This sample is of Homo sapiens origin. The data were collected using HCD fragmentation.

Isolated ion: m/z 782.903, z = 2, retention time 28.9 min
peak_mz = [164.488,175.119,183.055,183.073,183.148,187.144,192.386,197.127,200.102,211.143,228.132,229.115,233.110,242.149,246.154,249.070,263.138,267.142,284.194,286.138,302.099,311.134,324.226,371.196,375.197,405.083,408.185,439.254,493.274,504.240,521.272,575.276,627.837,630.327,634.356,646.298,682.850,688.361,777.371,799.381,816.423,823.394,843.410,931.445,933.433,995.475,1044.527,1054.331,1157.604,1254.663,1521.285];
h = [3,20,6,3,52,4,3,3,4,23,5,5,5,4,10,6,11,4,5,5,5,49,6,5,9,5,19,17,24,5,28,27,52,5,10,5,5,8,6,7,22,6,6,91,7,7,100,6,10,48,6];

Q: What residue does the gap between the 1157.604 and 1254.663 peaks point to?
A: The peaks are 97.059 apart, matching proline (P) with residue mass 97.053.

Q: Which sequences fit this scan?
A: [Gln->pyro-Glu]-QAQPIIDQLAEEAR
Posterior probability: 0.99

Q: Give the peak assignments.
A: 175.119 y1 | 183.073 b2 | 183.148 internal-PI-CO | 200.102 internal-AQ | 211.143 internal-PI | 229.115 internal-ID | 242.149 internal-QL | 246.154 y2 | 311.134 b3 | 324.226 internal-PII | 375.197 y3 | 408.185 b4 | 439.254 internal-PIID | 493.274 a5 | 504.240 y4 | 521.272 b5 | 575.276 y5 | 627.837 y11^2 | 634.356 b6 | 688.361 y6 | 816.423 y7 | 931.445 y8 | 1044.527 y9 | 1157.604 y10 | 1254.663 y11

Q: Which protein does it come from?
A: Poly(U)-binding-splicing factor PUF60 (PUF60, Q9UHX1), residues 210 to 223.